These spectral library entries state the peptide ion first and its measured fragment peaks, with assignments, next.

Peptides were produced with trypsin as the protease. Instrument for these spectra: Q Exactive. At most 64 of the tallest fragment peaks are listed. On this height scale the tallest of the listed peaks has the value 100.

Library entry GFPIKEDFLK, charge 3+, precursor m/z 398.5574
[120.081, 100] Imm-F
[128.107, 2]
[129.102, 32] y1-H2O+
[130.066, 2]
[130.086, 16] y1-NH3+
[147.113, 21] y1+
[157.134, 9]
[158.061, 2]
[173.129, 7]
[175.087, 6]
[177.102, 64] a2+
[183.149, 30] internal PI-CO
[197.165, 2]
[201.103, 7]
[201.123, 2]
[205.097, 4] b2+
[211.144, 6] internal PI
[223.155, 3]
[226.155, 9]
[231.151, 2]
[233.166, 3]
[235.108, 2] internal DF-CO
[240.135, 2] internal KE-H2O
[242.187, 3] y2-H2O+
[244.165, 19]
[245.077, 3] internal ED
[251.150, 3]
[254.150, 9]
[258.144, 3] internal KE
[260.197, 5] y2+
[263.103, 2] internal DF
[314.186, 3]
[320.136, 2]
[323.174, 2]
[331.177, 5]
[338.145, 7]
[343.237, 2]
[349.190, 2]
[351.697, 2]
[355.162, 2] internal KED-H2O
[367.236, 2]
[373.173, 4] internal KED
[381.708, 2] y6-NH3++
[392.146, 5] internal EDF
[407.265, 5] y3+
[409.247, 2]
[419.232, 3]
[430.272, 1]
[436.255, 4]
[451.231, 3]
[486.261, 2]
[492.247, 3]
[520.237, 3] internal KEDF
[522.293, 3] y4+
[543.354, 2]
[559.324, 3]
[583.312, 2] internal PIKED
[586.253, 2]
[605.329, 5]
[633.321, 6] y5-H2O+
[651.335, 6] y5+
[730.374, 2] internal PIKEDF
[779.430, 10] y6+
[892.512, 4] y7+
Estimated confidence: high, 99%

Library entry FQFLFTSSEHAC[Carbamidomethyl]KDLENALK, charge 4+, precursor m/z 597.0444
[120.081, 100] Imm-F
[129.066, 2]
[129.102, 13] y1-H2O+
[130.065, 3]
[130.086, 6] y1-NH3+
[132.081, 4]
[136.076, 8]
[147.113, 9] y1+
[155.081, 3]
[159.092, 63]
[165.102, 14]
[170.060, 5]
[173.128, 2]
[175.119, 4]
[176.107, 3]
[177.102, 7]
[183.113, 2]
[183.149, 3]
[186.090, 3]
[187.086, 4]
[201.123, 5]
[205.097, 2]
[215.139, 3]
[221.128, 3]
[223.155, 4]
[229.118, 2]
[231.114, 3]
[233.165, 21]
[240.097, 2]
[242.081, 3]
[249.123, 2]
[251.150, 3]
[253.093, 3]
[259.111, 4] b2-NH3+
[260.196, 4] y2+
[261.159, 7]
[268.166, 2]
[276.134, 9] b2+
[324.133, 2]
[355.198, 2]
[401.737, 6]
[423.203, 2] b3+
[448.276, 2]
[507.257, 2]
[525.268, 2]
[535.309, 4]
[570.227, 2]
[571.230, 2]
[575.317, 2]
[648.393, 3]
[649.829, 2] y11++
[670.296, 2]
[687.414, 2]
[704.357, 3]
[705.419, 5]
[801.379, 2] y14++
[802.467, 27]
[817.348, 2]
[819.382, 4]
[851.907, 2] y15++
[932.467, 4]
[946.393, 3]
[1090.555, 2] y9+
[1161.589, 2] y10+
Estimated confidence: high, 99%

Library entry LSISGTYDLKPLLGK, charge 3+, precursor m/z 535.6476
[120.081, 60]
[125.108, 8]
[128.107, 9]
[129.102, 83] y1-H2O+
[130.086, 22] y1-NH3+
[131.081, 4] internal GT-CO
[136.076, 61] Imm-Y
[141.066, 4] internal GT-H2O
[141.102, 5]
[145.061, 6] internal SG
[147.113, 31] y1+
[155.118, 12]
[158.095, 4]
[159.077, 6] internal GT
[159.092, 9]
[173.129, 100] a2+
[175.119, 12]
[183.113, 14] b2-H2O+
[183.149, 12] internal PL-CO
[186.124, 10] y2-H2O+
[187.108, 4] y2-NH3+
[197.129, 4]
[200.103, 10]
[201.123, 44] b2+
[204.134, 35] y2+
[211.144, 20] internal PL
[215.139, 7]
[218.114, 5]
[219.114, 4]
[228.097, 11] internal SGT-H2O
[233.165, 12]
[237.123, 13]
[240.134, 6] internal ISG-H2O
[242.186, 5] internal LK
[244.165, 6]
[246.108, 16] internal SGT
[258.144, 6] internal ISG
[261.160, 5]
[278.154, 5]
[279.097, 6] internal YD
[304.129, 4]
[317.218, 24] y3+
[324.228, 15] internal PLL
[339.239, 5] internal LKP
[363.165, 7]
[381.250, 4] internal PLLG
[391.159, 4]
[430.303, 5] y4+
[442.284, 9] y8++
[452.325, 12] internal LKPL
[506.188, 5]
[509.343, 8]
[523.815, 9] y9++
[524.201, 4]
[527.355, 73] y5+
[602.851, 5] y11++
[646.367, 7] y12++
[655.451, 18] y6+
[680.438, 6]
[768.533, 15] y7+
[843.498, 4]
[883.561, 32] y8+
[1046.625, 11] y9+
[1291.713, 5]
Estimated confidence: high, 99%

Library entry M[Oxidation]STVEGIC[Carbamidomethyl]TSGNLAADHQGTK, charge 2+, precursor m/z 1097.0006
[133.043, 9] Imm-C(cam)
[138.055, 15]
[147.113, 5] y1+
[153.066, 15]
[171.076, 15] b2-CH4SO+
[173.129, 14] internal TV-CO
[175.119, 5]
[201.124, 14] internal TV
[207.080, 10] a2+
[217.064, 23] b2-H2O+
[229.119, 8] internal VE
[235.075, 95] b2+
[236.103, 5]
[254.113, 13]
[266.125, 14] internal HQ
[270.145, 8]
[286.140, 8] internal VEG
[298.139, 8]
[300.102, 16]
[305.182, 18] y3+
[318.112, 86] b3-H2O+
[318.147, 5]
[336.122, 32] b3+
[369.177, 8]
[389.183, 19]
[399.172, 9]
[407.195, 16] a4+
[415.230, 11] y4-H2O+
[416.213, 18] y4-NH3+
[417.180, 37] b4-H2O+
[429.181, 5]
[433.241, 21] y4+
[435.190, 15] b4+
[528.213, 8]
[535.262, 9]
[552.288, 18] y5-H2O+
[570.299, 100] y5+
[603.246, 8] b6-H2O+
[685.325, 35] y6+
[738.354, 10] y7-H2O+
[756.362, 36] y7+
[809.390, 8] y8-H2O+
[827.401, 37] y8+
[940.483, 17] y9+
[995.454, 8]
[1027.422, 9]
[1054.530, 8] y10+
[1111.548, 32] y11+
[1155.494, 9]
[1198.577, 33] y12+
[1206.532, 8]
[1299.628, 38] y13+
[1325.598, 8]
[1441.636, 14] y14-H2O+
[1442.645, 15] y14-H2O+ isotope
[1459.658, 74] y14+
[1572.738, 16] y15+
[1611.760, 12] y16-H2O+
[1612.740, 9] y16-NH3+
[1629.759, 42] y16+
[1740.810, 17] y17-H2O+
[1741.784, 10] y17-NH3+
[1758.797, 21] y17+
[1857.884, 7] y18+
Estimated confidence: high, 99%

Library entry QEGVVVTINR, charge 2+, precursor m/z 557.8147
[120.081, 28]
[127.086, 8]
[129.066, 9]
[129.102, 100]
[130.086, 19]
[136.076, 19]
[147.113, 22]
[158.093, 6] y1-NH3+
[159.092, 6]
[167.082, 8]
[171.149, 8] internal VV-CO
[175.119, 38] y1+
[183.113, 6] internal VT-H2O
[186.124, 12]
[187.071, 5] internal EG
[187.144, 6] internal TI-CO
[195.076, 14]
[197.128, 8] internal TI-H2O
[197.165, 7]
[199.144, 6] internal VV
[201.123, 7] internal VT
[212.103, 35]
[213.087, 11]
[214.119, 5]
[215.139, 5] internal TI
[226.119, 4]
[228.134, 4] internal IN
[230.114, 17] a2+
[240.098, 20] b2-H2O+
[240.134, 9]
[241.082, 22] b2-NH3+
[243.134, 5]
[255.108, 5]
[256.166, 5] internal GVV
[258.110, 9] b2+
[258.144, 12]
[259.092, 5]
[272.135, 16] y2-NH3+
[289.162, 7] y2+
[297.120, 15] b3-H2O+
[298.103, 8] b3-NH3+
[300.191, 5] internal VVT
[315.129, 10] b3+
[351.165, 6]
[368.192, 12]
[369.176, 36]
[385.217, 6] y3-NH3+
[396.187, 13] b4-H2O+
[397.171, 16] b4-NH3+
[402.246, 9] y3+
[416.224, 7]
[444.219, 21]
[486.266, 5] y4-NH3+
[495.259, 6] b5-H2O+
[503.294, 40] y4+
[529.309, 52]
[539.801, 5]
[548.810, 16] prec-H2O++
[602.363, 58] y5+
[701.431, 70] y6+
[767.361, 6]
[800.500, 8] y7+
[857.520, 55] y8+
[986.570, 11] y9+
Estimated confidence: high, 99%

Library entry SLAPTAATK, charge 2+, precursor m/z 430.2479
[120.081, 2]
[128.107, 4]
[129.102, 18] y1-H2O+
[130.086, 6] y1-NH3+
[141.102, 4] internal AP-CO
[147.113, 10] y1+
[155.081, 1] internal TA-H2O
[157.098, 3]
[169.097, 3] internal AP
[171.113, 4] internal PT-CO
[173.092, 4] internal TA
[173.128, 100] a2+
[181.096, 4] internal PT-H2O
[185.092, 4]
[199.108, 5] internal PT
[201.123, 36] b2+
[226.119, 2] internal TAA-H2O
[226.155, 2]
[230.149, 2] y2-H2O+
[234.123, 1]
[242.186, 1]
[244.129, 3] internal TAA
[244.166, 2] a3+
[248.160, 8] y2+
[252.134, 8] internal APT-H2O
[254.150, 2] b3-H2O+
[270.145, 11] internal APT
[272.161, 2] b3+
[294.671, 9] y6++
[297.156, 2]
[301.187, 1] y3-H2O+
[313.186, 3]
[314.171, 2]
[319.198, 7] y3+
[323.172, 2]
[341.182, 12] internal APTA
[384.223, 3]
[390.234, 10] y4+
[394.210, 1]
[412.214, 3]
[424.219, 4]
[442.229, 2] internal PTAAT
[459.333, 1]
[473.273, 2] y5-H2O+
[491.283, 10] y5+
[495.259, 2]
[501.269, 2]
[570.320, 3] y6-H2O+
[588.333, 16] y6+
[641.358, 2] y7-H2O+
[659.372, 11] y7+
[745.409, 2]
Estimated confidence: high, 99%